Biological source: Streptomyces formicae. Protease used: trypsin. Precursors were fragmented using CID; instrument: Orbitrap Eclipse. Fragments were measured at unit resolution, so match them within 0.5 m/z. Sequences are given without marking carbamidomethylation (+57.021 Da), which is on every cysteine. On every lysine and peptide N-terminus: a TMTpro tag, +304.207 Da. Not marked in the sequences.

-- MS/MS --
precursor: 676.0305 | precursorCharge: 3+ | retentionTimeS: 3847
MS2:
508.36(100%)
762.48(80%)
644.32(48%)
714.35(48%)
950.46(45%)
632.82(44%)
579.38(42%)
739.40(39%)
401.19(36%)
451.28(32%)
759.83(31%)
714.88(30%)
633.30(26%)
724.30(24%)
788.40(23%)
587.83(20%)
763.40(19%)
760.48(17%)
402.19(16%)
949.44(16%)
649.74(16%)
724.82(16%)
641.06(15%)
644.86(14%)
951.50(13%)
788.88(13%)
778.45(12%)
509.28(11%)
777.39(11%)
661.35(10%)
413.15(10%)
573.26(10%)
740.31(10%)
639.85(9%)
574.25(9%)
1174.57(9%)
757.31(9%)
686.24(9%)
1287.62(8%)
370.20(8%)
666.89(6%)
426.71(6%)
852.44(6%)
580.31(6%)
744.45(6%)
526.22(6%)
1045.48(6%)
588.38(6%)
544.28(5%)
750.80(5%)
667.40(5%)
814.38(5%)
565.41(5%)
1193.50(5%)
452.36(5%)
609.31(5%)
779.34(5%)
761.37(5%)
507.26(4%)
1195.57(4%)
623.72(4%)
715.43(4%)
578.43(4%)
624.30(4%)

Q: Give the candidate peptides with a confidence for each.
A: GADLTPGEELCAGK
Probability correct: 99%
Also possible: none close

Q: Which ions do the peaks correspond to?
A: {"y(4)^2": 370.20, "y(5)^2": 426.71, "y(1)": 451.28, "y(1) 13C": 452.36, "y(2)": 508.36, "y(2) 13C": 509.28, "y(3)": 579.38, "y(3) 13C": 580.31, "b(9)^2": 587.83, "y(9)^2": 632.82, "b(10)^2": 644.32, "b(4)": 661.35, "b(11)^2": 724.30, "y(4)": 739.40, "y(4) 13C": 740.31, "b(5)-18": 744.45, "b(12)^2": 759.83, "b(5)": 762.48, "b(5) 13C": 763.40, "b(13)^2 or y(12)-18^2": 788.40, "y(5)": 852.44, "b(8)": 1045.48, "b(9)": 1174.57, "b(10)": 1287.62}

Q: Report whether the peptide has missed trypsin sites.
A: Missed cleavages: none.

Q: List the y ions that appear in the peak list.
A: y1, y2, y3, y4, y5 and y9.

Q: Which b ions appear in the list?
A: b4, b5, b8, b9, b10, b11 and b12.